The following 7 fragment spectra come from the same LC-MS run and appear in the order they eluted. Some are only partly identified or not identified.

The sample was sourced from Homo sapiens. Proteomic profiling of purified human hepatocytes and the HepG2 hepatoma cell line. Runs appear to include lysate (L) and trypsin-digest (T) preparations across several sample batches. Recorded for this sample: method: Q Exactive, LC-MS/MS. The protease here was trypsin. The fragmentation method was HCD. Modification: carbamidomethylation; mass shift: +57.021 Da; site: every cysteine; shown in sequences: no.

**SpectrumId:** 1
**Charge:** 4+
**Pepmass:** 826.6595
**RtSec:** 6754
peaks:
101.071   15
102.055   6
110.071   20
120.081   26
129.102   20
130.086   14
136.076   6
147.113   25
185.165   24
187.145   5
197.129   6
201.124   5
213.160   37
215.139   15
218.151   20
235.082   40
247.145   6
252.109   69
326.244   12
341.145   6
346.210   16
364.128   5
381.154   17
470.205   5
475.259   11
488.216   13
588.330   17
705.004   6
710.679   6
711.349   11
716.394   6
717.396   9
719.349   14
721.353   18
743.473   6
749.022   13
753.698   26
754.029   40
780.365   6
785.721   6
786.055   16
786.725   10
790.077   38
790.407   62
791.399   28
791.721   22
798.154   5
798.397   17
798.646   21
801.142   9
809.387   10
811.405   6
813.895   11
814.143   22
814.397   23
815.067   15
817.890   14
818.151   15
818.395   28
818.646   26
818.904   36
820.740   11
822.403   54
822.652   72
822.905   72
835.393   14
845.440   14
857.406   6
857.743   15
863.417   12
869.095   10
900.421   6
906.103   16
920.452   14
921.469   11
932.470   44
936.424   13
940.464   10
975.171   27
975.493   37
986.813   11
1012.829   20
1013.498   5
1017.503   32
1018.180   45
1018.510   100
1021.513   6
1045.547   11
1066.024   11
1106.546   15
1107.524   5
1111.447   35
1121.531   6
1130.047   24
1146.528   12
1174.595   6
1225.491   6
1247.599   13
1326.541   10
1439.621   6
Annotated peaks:
- Imm-Q, 101.071
- Imm-E, 102.055
- Imm-H, 110.071
- y1-H2O, 129.102
- y1-NH3, 130.086
- y1, 147.113
- y2-NH3, 201.124
- y2, 218.151
- b2-NH3, 235.082
- b2, 252.109
- y3, 346.210
- b3-NH3, 364.128
- b3, 381.154
- y4, 475.259
- int IQDM, 488.216
- y5, 588.330
- b18³⁺, 710.679
- y6, 716.394
- b19³⁺, 753.698
- b19³⁺ isotope, 754.029
- y20³⁺, 790.077
- y20³⁺ isotope, 790.407
- b20³⁺, 791.399
- y27⁴⁺, 798.154
- y27⁴⁺ isotope, 798.397
- y27⁴⁺ 2nd isotope, 798.646
- b13-H2O²⁺, 813.895
- precursor-NH3⁴⁺, 822.403
- precursor-NH3⁴⁺ isotope, 822.652
- b13²⁺, 822.905
- y7, 845.440
- b22³⁺, 863.417
- b15-NH3²⁺, 900.421
- b23³⁺, 906.103
- y8, 932.470
- b8, 936.424
- y25³⁺, 975.171
- b25³⁺, 986.813
- y26³⁺, 1018.180
- y26³⁺ isotope, 1018.510
- y9, 1045.547
- b19-NH3²⁺, 1121.531
- b19²⁺, 1130.047
- y10, 1174.595
Peptide call: NHEAQIQDMRQRHATALEELSEQLEQAK, probability 0.99
Precursor mass error: +0.8 ppm
Species: Homo sapiens

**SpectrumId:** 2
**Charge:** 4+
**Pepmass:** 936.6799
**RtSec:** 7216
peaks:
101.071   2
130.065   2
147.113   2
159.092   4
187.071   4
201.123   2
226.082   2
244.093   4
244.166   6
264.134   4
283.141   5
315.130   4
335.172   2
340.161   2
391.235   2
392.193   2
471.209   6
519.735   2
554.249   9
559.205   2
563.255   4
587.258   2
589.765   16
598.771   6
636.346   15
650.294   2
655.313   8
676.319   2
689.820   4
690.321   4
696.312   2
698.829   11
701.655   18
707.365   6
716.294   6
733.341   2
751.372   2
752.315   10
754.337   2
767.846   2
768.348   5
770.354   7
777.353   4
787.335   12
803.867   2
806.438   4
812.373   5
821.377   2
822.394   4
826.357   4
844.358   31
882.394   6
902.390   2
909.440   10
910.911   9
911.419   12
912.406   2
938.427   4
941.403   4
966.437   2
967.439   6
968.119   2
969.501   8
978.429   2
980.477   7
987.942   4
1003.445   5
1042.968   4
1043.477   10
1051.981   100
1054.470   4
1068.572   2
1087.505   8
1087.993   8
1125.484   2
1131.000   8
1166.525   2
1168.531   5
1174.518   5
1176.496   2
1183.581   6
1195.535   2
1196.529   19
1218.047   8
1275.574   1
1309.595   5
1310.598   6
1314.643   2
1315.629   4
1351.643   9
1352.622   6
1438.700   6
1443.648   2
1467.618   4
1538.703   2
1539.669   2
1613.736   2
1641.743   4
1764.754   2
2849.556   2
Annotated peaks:
- Imm-Q, 101.071
- y1, 147.113
- Imm-W, 159.092
- int AD, 187.071
- int LS, 201.123
- int ADG, 244.093
- int PGQ, 283.141
- int PGQG, 340.161
- b8²⁺, 471.209
- b9²⁺, 519.735
- b10-H2O²⁺, 554.249
- b10²⁺, 563.255
- b4, 587.258
- b11-H2O²⁺, 589.765
- b11²⁺, 598.771
- y5, 636.346
- y18³⁺, 650.294
- b12²⁺, 655.313
- y12²⁺, 676.319
- b13-H2O²⁺, 689.820
- b13-NH3²⁺, 690.321
- b13²⁺, 698.829
- y20³⁺, 701.655
- b5, 716.294
- b14-H2O²⁺, 733.341
- y6, 751.372
- y22³⁺, 754.337
- b15-NH3²⁺, 777.353
- b6, 787.335
- y24³⁺, 812.373
- b16²⁺, 821.377
- b7-H2O, 826.357
- b7, 844.358
- y16²⁺, 882.394
- y17-NH3²⁺, 902.390
- y8, 909.440
- y17²⁺, 910.911
- y17²⁺ isotope, 911.419
- b8, 941.403
- y18-NH3²⁺, 966.437
- y29³⁺, 967.439
- y9, 980.477
- y19²⁺, 1003.445
- y20-H2O²⁺, 1042.968
- y20-NH3²⁺, 1043.477
- y20²⁺, 1051.981
- y21²⁺, 1087.505
- b10, 1125.484
- y22²⁺, 1131.000
- a11, 1168.531
- y23²⁺, 1174.518
- b11, 1196.529
- y24²⁺, 1218.047
- b12, 1309.595
- b12 isotope, 1310.598
- y12, 1351.643
- b16, 1641.743
Peptide call: DRWEEAGPPSALSSSAPGQGPEADGQWASADFREGK, probability 0.99
Precursor mass error: +0.6 ppm
Species: Homo sapiens

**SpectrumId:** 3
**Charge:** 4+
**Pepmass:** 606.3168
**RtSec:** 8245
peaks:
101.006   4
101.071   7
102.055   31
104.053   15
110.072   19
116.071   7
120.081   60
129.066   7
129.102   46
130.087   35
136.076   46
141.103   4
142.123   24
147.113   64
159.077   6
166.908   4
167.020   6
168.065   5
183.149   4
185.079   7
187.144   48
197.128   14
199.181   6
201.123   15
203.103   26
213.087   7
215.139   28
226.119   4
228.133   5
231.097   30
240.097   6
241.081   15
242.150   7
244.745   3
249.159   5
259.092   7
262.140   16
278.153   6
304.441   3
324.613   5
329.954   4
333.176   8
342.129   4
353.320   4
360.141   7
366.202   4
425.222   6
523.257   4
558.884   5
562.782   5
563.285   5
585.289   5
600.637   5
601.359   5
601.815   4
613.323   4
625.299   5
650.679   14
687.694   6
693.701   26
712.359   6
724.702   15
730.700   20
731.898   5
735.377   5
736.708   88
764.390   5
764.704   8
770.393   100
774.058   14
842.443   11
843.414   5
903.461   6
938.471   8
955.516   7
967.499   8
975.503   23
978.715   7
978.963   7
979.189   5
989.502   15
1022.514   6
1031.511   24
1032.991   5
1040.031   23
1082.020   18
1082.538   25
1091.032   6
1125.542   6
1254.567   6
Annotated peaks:
- Imm-E, 102.055
- y1-H2O, 129.102
- y1-NH3, 130.087
- Imm-Y, 136.076
- y1, 147.113
- a2, 187.144
- b2-H2O, 197.128
- int SL, 201.123
- int TE-CO, 203.103
- int TE-H2O, 213.087
- b2, 215.139
- int LN, 228.133
- int TE, 231.097
- int EE-H2O, 241.081
- int EE, 259.092
- y2, 262.140
- y3, 333.176
- int TEE-H2O, 342.129
- int TEE, 360.141
- y6²⁺, 366.202
- y9²⁺, 562.782
- y9²⁺ isotope, 563.285
- precursor-H2O⁴⁺, 601.815
- y16³⁺, 650.679
- y17³⁺, 693.701
- y18³⁺, 736.708
- y19³⁺, 770.393
- y7-H2O, 842.443
- y7-NH3, 843.414
- y16²⁺, 975.503
- y17-NH3²⁺, 1031.511
- y17²⁺, 1040.031
Peptide call: ITEELNLRSLETYERLEADK, probability 0.90
Precursor mass error: -0.3 ppm
Species: Homo sapiens

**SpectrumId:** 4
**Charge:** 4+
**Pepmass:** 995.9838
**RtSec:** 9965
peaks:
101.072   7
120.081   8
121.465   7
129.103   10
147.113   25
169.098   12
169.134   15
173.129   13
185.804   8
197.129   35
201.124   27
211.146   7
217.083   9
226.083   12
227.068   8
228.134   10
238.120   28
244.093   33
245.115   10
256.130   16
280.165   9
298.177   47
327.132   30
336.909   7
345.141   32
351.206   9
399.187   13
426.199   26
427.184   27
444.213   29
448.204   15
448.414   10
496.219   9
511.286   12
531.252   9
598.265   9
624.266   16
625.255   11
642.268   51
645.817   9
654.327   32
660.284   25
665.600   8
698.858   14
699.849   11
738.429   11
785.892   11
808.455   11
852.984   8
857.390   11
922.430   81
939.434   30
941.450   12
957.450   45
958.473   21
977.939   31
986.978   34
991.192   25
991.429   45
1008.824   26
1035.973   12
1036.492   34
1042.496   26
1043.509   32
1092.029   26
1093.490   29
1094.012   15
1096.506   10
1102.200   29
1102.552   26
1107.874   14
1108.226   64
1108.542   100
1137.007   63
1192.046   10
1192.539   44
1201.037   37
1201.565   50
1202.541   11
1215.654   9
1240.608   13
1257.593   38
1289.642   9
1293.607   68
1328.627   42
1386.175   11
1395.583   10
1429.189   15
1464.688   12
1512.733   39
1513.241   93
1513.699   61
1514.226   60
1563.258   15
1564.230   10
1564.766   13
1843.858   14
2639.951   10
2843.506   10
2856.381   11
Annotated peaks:
- a1, 101.072
- y1-H2O, 129.103
- y1, 147.113
- int PA, 169.098
- int PV-CO, 169.134
- int TV-CO, 173.129
- int PV, 197.129
- int TV, 201.124
- int DT, 217.083
- b2-H2O, 226.083
- b2-NH3, 227.068
- int VQ, 228.134
- int PAS-H2O, 238.120
- b2, 244.093
- int PAS, 256.130
- int PVT-H2O, 280.165
- int PVT, 298.177
- b3-H2O, 327.132
- b3, 345.141
- b4-H2O, 426.199
- b4-NH3, 427.184
- b4, 444.213
- y4, 448.204
- int PASLAA, 511.286
- b6-H2O, 642.268
- b6, 660.284
- y16²⁺, 922.430
- b9-H2O, 939.434
- b9, 957.450
- y17-NH3²⁺, 977.939
- y28³⁺, 1008.824
- b10-H2O, 1036.492
- y29³⁺, 1042.496
- y19²⁺, 1093.490
- y31³⁺, 1107.874
- y20²⁺, 1137.007
- y21-H2O²⁺, 1192.046
- y21-NH3²⁺, 1192.539
- y21²⁺, 1201.037
- y22²⁺, 1257.593
- y24²⁺, 1328.627
- y28²⁺, 1512.733
- y28²⁺ isotope, 1513.241
- y29²⁺, 1563.258
- y16, 1843.858
- y26, 2856.381
Peptide call: QDTVSEPVTPASLAALQSDVQPVGHDYVEEVRN[+0.9840]DEGK, probability 0.90
Precursor mass error: +3.5 ppm
Species: Homo sapiens

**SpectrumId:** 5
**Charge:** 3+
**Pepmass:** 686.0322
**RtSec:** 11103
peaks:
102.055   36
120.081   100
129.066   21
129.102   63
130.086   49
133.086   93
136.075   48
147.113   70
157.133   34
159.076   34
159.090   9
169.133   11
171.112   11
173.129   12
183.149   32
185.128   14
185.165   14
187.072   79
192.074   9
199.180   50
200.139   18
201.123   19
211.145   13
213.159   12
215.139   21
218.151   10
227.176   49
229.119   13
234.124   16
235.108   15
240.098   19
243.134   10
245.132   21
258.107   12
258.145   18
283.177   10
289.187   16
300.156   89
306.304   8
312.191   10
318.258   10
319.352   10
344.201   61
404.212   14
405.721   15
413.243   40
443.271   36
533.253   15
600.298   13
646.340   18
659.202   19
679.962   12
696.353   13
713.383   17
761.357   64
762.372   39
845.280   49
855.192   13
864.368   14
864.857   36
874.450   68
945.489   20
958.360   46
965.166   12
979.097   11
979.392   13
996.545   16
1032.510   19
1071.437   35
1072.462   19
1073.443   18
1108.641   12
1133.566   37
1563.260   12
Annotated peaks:
- Imm-E, 102.055
- y1-H2O, 129.102
- y1-NH3, 130.086
- y1, 147.113
- a2, 199.180
- y2-H2O, 200.139
- y2-NH3, 201.123
- y2, 218.151
- b2, 227.176
- int DAA, 258.107
- int SGL, 258.145
- y3, 289.187
- int AID, 300.156
- int PIT, 312.191
- y4, 404.212
- y5, 533.253
- b6, 600.298
- y6, 646.340
- b7-NH3, 696.353
- b7, 713.383
- y7, 761.357
- y8, 874.450
- y9, 945.489
- y10, 1032.510
- y11, 1133.566
Peptide call: ILNN[+0.9840]SGLPITSAIDLEDAAK, probability 0.55; else ILN[+0.9840]NSGLPITSAIDLEDAAK, probability 0.45
The site of the modification is ambiguous.
Species: Homo sapiens

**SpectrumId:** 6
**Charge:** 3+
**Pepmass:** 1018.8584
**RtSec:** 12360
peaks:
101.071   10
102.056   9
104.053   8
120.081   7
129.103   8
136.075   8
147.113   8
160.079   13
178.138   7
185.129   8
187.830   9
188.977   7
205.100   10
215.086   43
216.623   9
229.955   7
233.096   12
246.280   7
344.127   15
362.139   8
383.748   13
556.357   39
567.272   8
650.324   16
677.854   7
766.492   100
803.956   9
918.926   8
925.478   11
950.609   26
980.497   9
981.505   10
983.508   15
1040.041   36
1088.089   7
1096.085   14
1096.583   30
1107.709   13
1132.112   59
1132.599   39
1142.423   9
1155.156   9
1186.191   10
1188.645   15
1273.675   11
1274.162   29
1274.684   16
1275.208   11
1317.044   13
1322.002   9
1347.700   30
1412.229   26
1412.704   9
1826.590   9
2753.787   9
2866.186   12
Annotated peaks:
- Imm-Q, 101.071
- Imm-E, 102.056
- Imm-M, 104.053
- Imm-F, 120.081
- y1-H2O, 129.103
- y1, 147.113
- a2, 205.100
- b2-H2O, 215.086
- b2, 233.096
- b3-H2O, 344.127
- b3, 362.139
- y7²⁺, 383.748
- y5, 556.357
- y7, 766.492
- y16²⁺, 803.956
- y18²⁺, 925.478
- y9, 950.609
- y21²⁺, 1096.085
- y21²⁺ isotope, 1096.583
- y25²⁺, 1273.675
Peptide call: MTEFGNLALIDQDAGQEDGVAIPLPGVRK, probability 0.90
Precursor mass error: +1.4 ppm
Species: Homo sapiens

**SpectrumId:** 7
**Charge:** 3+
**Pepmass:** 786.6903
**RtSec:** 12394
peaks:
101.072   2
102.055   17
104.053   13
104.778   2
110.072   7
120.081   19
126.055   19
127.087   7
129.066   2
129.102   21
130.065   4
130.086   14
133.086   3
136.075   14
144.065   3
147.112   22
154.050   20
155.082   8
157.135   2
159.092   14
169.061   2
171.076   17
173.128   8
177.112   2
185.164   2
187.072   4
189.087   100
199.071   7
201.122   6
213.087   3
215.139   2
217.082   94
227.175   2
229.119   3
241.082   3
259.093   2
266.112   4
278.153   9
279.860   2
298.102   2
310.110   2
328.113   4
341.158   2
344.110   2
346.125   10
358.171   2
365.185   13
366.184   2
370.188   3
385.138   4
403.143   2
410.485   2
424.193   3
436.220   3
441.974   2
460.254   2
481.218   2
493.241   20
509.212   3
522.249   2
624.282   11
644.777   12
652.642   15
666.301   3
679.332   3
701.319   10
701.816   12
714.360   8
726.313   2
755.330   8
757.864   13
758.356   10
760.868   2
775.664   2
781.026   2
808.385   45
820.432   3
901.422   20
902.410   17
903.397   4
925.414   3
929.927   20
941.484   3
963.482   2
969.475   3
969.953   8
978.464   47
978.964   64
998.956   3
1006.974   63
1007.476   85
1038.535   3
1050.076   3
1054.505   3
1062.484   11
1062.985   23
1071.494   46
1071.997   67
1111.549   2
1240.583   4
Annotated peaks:
- int GA-CO, 101.072
- Imm-E, 102.055
- Imm-M, 104.053
- Imm-F, 120.081
- int GP-CO, 127.087
- int GA, 129.066
- y1-H2O, 129.102
- y1-NH3, 130.086
- y1, 147.112
- int GP, 155.082
- Imm-W, 159.092
- int EG-H2O, 169.061
- int EG, 187.072
- a2, 189.087
- b2-H2O, 199.071
- int TI, 215.139
- b2, 217.082
- int IL, 227.175
- int EE-H2O, 241.082
- int EE, 259.093
- y2, 278.153
- b3-H2O, 328.113
- int PGW, 341.158
- b3, 346.125
- y3, 365.185
- b4-H2O, 385.138
- b4, 403.143
- y4, 436.220
- y5, 493.241
- y9²⁺, 509.212
- y6, 624.282
- y11²⁺, 644.777
- y12²⁺, 701.319
- y12²⁺ isotope, 701.816
- y7, 755.330
- y13²⁺, 757.864
- precursor-NH3³⁺, 781.026
- y14²⁺, 808.385
- y15²⁺, 901.422
- y16²⁺, 929.927
- y17-NH3²⁺, 969.953
- y17²⁺, 978.464
- y17²⁺ isotope, 978.964
- y18²⁺, 1006.974
- y18²⁺ isotope, 1007.476
- y19-H2O²⁺, 1062.484
- y19-NH3²⁺, 1062.985
- y19²⁺, 1071.494
- y19²⁺ isotope, 1071.997
Peptide call: SEEGPGWTILRDDFMMGASMK, probability 0.99
Precursor mass error: +0.0 ppm
Species: Homo sapiens